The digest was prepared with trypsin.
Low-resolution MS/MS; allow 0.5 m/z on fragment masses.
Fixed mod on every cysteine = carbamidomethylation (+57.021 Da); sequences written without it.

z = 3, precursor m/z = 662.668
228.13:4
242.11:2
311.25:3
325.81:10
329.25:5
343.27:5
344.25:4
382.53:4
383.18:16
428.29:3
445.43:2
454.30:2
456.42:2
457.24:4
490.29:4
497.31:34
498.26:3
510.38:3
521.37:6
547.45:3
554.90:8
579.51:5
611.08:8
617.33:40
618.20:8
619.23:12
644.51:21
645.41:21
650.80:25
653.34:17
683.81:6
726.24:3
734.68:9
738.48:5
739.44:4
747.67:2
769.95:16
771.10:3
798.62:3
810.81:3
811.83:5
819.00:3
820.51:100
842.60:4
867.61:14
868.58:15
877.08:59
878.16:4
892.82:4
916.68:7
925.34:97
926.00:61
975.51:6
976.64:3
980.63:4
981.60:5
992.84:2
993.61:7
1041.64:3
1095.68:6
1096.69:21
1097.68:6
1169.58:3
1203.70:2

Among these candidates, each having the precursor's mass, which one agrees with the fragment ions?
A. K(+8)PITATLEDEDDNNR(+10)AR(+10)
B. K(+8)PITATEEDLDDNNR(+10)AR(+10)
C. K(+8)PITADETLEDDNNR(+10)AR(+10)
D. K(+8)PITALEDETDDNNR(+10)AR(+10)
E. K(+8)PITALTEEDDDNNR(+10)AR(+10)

B
b and y ions with a match: 11 for A, 16 for B, 11 for C, 11 for D and 11 for E.

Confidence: secure
Peak labels: {"325.81": "y5(2+)", "383.18": "y6(2+)", "554.90": "y9(2+)", "619.23": "y10(2+)", "683.81": "y11(2+)", "734.68": "y12(2+)", "769.95": "y13(2+)", "820.51": "y14(2+)", "877.08": "y15(2+)", "925.34": "y16(2+)", "617.33": "y16(3+)", "329.25": "b3-H2O", "1203.70": "b11-H2O", "497.31": "y8(2+) or b9(2+)"}